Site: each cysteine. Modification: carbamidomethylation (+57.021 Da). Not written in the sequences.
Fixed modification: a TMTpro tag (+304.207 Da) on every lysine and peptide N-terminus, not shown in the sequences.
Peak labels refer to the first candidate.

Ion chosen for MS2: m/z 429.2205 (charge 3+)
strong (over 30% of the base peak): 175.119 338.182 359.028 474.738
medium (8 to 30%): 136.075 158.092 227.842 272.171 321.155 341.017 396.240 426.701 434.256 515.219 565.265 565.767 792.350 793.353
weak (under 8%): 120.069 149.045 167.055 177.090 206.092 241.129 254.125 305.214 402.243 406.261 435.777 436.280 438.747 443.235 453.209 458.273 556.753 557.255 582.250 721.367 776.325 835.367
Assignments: y1+ = 175.119, y2+ = 338.182, y3+ = 453.209, y4+ = 582.250, y6++ = 426.701, b1+ = 434.256, b5++ = 474.738, y1-NH3+ = 158.092, y2-NH3+ = 321.155, y6-NH3+ = 835.367, a1+ = 406.261, int. NRED = 515.219, imm(Y) = 136.075, tag ion = 305.214
Shortlist:
1) ENREDYR - 99%
Share of listed intensity explained: 53%; Cleavages seen: 5 of 6; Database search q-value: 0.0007; Source protein: Stress-induced-phosphoprotein 1 (STIP1, P31948); Location: 291-297; Taxon: Homo sapiens

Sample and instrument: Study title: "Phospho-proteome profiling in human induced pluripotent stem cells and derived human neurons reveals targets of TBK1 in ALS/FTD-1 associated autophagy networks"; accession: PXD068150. Sample species: Homo sapiens. The study identifies TBK1 phosphorylation targets linked to ALS/FTD by comparing isogenic induced pluripotent stem cell lines with different TBK1 genotypes, both as proliferating stem cells and as induced excitatory neurons. Samples were multiplexed with TMTpro 18-plex labels and analysed by phosphoproteomics normalised to protein abundance. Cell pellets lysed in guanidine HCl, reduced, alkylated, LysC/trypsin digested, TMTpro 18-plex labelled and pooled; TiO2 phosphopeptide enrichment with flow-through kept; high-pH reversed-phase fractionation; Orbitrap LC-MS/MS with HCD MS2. Peptides were produced with trypsin as the protease. Precursors were fragmented using HCD.